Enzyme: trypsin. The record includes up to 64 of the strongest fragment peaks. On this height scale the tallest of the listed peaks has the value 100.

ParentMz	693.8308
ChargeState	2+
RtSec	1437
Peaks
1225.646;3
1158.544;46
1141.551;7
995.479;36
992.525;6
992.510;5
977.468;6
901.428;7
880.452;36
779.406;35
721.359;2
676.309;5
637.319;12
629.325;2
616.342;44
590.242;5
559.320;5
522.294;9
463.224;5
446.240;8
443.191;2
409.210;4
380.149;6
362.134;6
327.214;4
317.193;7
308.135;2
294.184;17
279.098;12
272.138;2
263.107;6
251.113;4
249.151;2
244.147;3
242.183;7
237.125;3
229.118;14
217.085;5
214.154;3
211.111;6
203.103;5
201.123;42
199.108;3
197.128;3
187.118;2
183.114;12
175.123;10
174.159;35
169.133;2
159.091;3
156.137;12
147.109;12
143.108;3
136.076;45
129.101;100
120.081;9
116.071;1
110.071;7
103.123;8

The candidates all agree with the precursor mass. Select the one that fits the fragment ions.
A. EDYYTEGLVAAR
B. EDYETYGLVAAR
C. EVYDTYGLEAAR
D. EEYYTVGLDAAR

C.

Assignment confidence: secure
What each peak is:
- imm. Y, 136.076
- a2, 201.123
- b2-H2O, 211.111
- b2, 229.118
- internal-YD, 279.098
- y3, 317.193
- y4, 446.240
- y5, 559.320
- b5-H2O, 590.242
- y6, 616.342
- y7, 779.406
- y8, 880.452
- y9-H2O, 977.468
- y9, 995.479
- y10, 1158.544